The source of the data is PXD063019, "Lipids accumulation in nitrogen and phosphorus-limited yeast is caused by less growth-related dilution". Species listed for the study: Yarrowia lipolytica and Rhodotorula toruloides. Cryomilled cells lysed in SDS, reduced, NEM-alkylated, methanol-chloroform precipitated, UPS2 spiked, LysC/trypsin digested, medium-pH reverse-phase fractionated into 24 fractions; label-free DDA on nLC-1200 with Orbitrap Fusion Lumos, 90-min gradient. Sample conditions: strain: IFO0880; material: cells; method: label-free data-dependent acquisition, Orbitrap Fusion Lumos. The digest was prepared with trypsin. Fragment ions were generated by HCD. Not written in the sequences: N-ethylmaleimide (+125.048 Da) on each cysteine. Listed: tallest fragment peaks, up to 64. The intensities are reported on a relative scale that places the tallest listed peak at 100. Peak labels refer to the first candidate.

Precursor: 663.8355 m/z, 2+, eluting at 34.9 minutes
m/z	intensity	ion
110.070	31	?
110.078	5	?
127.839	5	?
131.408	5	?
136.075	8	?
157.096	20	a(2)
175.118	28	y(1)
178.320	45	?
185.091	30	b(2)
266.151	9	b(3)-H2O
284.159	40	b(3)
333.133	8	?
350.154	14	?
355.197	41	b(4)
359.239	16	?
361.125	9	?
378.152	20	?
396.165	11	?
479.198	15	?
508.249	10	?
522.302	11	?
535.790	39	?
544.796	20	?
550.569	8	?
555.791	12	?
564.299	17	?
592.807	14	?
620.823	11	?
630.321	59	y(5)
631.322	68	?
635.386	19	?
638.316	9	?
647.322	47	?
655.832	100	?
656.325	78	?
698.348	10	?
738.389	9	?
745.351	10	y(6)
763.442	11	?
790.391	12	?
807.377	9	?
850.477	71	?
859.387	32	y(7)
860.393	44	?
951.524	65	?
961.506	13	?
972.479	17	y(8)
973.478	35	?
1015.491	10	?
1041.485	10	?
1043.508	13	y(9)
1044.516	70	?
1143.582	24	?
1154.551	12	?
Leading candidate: SPVAINDPTEQR - 0.99
Elemental formula: C55H91N17O21
Precursor error: -0.8 ppm
Share of listed intensity explained: 22%
Bonds covered: 7 of 11